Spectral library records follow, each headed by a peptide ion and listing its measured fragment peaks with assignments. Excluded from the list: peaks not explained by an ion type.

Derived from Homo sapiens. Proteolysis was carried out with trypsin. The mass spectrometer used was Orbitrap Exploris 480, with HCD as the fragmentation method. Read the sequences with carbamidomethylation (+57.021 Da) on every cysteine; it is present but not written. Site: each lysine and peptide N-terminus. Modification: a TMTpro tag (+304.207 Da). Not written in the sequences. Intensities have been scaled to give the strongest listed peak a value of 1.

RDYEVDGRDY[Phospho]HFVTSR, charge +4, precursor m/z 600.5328
(102.054 0.127) <imm. E>
(110.071 0.476) <imm. H>
(112.086 0.120) <imm. R-NH3>
(120.080 0.484) <imm. F>
(136.075 0.593) <imm. Y>
(175.118 0.412) <y1>
(216.041 0.152) <imm. Y(ph)>
(245.124 0.083) <y2-NH3>
(262.150 0.079) <y2>
(288.674 0.288) <b2++>
(346.171 0.091) <y3-NH3>
(363.198 0.398) <y3>
(373.700 0.076) <y6++>
(434.727 0.094) <b4++>
(462.266 0.274) <y4>
(470.902 0.167) <b9+++>
(484.261 0.122) <b5++>
(495.214 0.099) <y7++>
(507.210 0.083) <internal DYEV>
(541.775 0.734) <b6++>
(559.314 0.178) <b2-NH3>
(576.038 0.134) <p-H3PO4++++>
(596.030 0.332) <p-H2O++++>
(596.280 0.697) <p-NH3++++>
(596.526 0.499) <p-NH3++++ iso1>
(597.598 0.260) <b11+++>
(609.334 0.308) <y5>
(646.621 0.141) <b12+++>
(646.955 0.225) <b12+++ iso1>
(650.282 0.086) <y10-H2O++>
(659.289 1.000) <y10++>
(697.335 0.192) <b9-NH3++>
(716.801 0.083) <y11++>
(746.390 0.157) <y6>
(766.335 0.118) <y12++>
(912.386 0.080) <y14++>
(912.887 0.147) <y14++ iso1>
(961.398 0.082) <y15-NH3++>
(989.420 0.153) <y7>
Estimated confidence: 99%